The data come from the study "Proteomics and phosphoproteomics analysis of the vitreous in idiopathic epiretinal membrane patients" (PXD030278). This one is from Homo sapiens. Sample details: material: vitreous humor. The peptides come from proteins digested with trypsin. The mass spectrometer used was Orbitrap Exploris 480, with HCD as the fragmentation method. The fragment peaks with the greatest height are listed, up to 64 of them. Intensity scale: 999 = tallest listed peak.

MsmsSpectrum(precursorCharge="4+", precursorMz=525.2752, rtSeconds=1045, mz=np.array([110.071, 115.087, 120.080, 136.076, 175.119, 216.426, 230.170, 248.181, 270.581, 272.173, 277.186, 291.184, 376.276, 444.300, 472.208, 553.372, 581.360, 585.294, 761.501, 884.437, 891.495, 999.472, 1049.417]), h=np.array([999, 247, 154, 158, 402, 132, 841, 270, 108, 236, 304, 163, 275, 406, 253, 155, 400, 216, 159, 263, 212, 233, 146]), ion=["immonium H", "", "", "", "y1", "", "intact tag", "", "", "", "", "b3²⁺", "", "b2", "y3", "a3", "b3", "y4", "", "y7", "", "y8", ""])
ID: [+229.1629]-LTHVPQGHDGELLC[+57.0215]HR
Match probability: 90%
Calculated mass: 2097.0741 Da | Matched intensity: 64% | Bonds covered: 7 of 15 | Source protein: Epididymis-specific alpha-mannosidase (MAN2B2, Q9Y2E5) | Location: 684-699 | Observed mass: 2097.072 Da | Order not shown by the fragments: L1-T2, V4-H8, G10-L12, C14-H15